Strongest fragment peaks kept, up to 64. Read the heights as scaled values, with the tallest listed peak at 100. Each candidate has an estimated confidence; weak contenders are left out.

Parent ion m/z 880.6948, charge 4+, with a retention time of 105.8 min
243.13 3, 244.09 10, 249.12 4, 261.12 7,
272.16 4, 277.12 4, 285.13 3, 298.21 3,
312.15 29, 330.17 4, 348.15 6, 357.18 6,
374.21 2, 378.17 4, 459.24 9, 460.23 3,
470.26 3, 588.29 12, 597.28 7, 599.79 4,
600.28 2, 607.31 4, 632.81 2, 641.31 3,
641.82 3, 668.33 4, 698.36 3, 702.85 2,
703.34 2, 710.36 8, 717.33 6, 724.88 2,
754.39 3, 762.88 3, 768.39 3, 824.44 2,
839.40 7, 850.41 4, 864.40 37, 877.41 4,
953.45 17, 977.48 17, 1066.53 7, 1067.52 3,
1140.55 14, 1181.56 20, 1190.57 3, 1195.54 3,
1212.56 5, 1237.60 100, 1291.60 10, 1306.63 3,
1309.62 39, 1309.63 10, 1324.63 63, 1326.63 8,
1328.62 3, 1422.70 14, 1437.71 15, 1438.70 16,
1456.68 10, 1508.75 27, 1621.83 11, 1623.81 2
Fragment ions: 459.24 is y3, 588.29 is y4, 717.33 is y5, 864.40 is y6, 977.48 is y7, 1140.55 is y8, 1237.60 is y9, 1324.63 is y10, 1437.71 is y11, 1508.75 is y12, 1621.83 is y13, 330.17 is b3, 1306.63 is y10-H2O, 710.36 is y11-H2O++, 312.15 is b3-H2O, 762.88 is b13-H2O++, 243.13 is internal IE, 244.09 is internal EN, 249.12 is internal EF-CO, 261.12 is internal PY, 272.16 is internal AIS, 277.12 is internal EF, 285.13 is internal FH, 298.21 is internal IIA, 348.15 is internal SPY, 357.18 is internal IEN, 374.21 is internal PYI, 378.17 is internal TEF, 470.26 is internal IENI, 597.28 is internal PSQFH
Putative peptide: VTEFPSQFHIENIDQIIAISPYIFEEFHR (highly likely, 90%)
Elemental formula: C165H239N39O47; Precursor mass error: -0.3 ppm; Share of listed intensity explained: 65%; Bonds covered: 12 of 28; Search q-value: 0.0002; From protein: Glycosyl transferases group 1 family protein (BG04_3407, A0A0B6ADU0); Location: 470-498; Precursor neutral mass: 3518.750 Da

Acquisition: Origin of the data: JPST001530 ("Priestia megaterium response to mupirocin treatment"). Sample from Priestia megaterium NBRC 15308 = ATCC 14581. The protein sample was treated with trypsin for digestion. What were the spectra measured on? Q Exactive.